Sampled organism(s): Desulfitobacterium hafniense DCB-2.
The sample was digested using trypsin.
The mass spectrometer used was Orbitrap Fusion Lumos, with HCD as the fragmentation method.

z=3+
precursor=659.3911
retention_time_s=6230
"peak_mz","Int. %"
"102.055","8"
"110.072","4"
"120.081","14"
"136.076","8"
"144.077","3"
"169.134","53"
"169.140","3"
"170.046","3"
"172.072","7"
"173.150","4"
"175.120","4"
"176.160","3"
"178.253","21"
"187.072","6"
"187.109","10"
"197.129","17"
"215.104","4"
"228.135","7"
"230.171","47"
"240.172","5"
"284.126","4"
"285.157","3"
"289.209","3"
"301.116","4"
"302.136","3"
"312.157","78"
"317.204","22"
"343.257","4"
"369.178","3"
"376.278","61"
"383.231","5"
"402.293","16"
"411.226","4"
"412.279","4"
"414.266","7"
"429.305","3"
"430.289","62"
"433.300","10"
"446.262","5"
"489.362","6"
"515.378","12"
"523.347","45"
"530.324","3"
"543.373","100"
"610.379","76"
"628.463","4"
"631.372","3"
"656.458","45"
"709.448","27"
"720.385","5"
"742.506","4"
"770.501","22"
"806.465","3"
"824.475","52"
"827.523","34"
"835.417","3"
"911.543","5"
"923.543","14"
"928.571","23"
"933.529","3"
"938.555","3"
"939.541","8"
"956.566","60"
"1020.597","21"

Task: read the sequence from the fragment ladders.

Precursor: m/z 659.3911; charge: 3+; neutral mass: 1975.151 Da.

y series, reading in from the C-terminus, initial value water plus a proton (19.018):
y1 376.278: +357.260 = K(+229.16)
y2 523.347: +147.069 = F
y3 610.379: +87.032 = S
y4 709.448: +99.069 = V
y5 824.475: +115.027 = D
y6 923.543: +99.068 = V
y7 1020.597: +97.054 = P
Last y ion to MH+: 955.56 = an open gap

b series, read from the N-terminus, beginning at a proton (1.007):
b1 317.204: +316.197 = S with the terminal +229.16
b2 430.289: +113.085 = L/I
b3 543.373: +113.084 = L/I
b4 656.458: +113.085 = L/I
b5 770.501: +114.043 = N
b6 827.523: +57.022 = G
b7 956.566: +129.043 = E

Assigned peptide [+229.1629]-SIIINGEPVDVSFK[+229.1629], theoretical mass 1975.140 Da. These steps cannot tell L from I.

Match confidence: 99%
Labelled peaks: 376.28: y1, 523.35: y2, 610.38: y3, 709.45: y4, 824.48: y5, 923.54: y6, 1020.60: y7, 317.20: b1, 430.29: b2, 543.37: b3, 656.46: b4, 770.50: b5, 827.52: b6, 956.57: b7, 806.47: y5-H2O, 412.28: b2-H2O, 938.56: b7-H2O, 939.54: b7-NH3, 289.21: a1, 402.29: a2, 515.38: a3, 628.46: a4, 742.51: a5, 928.57: a7, 144.08: int(NG-CO), 169.13: int(PV-CO), 172.07: int(NG), 187.07: int(GE), 187.11: int(VS), 197.13: int(PV), 215.10: int(VD), 228.14: int(IN), 284.13: int(GEP), 285.16: int(ING), 301.12: int(NGE), 302.14: int(DVS), 312.16: int(PVD), 411.23: int(PVDV), 102.06: immonium E, 120.08: immonium F, 230.17: cleaved tag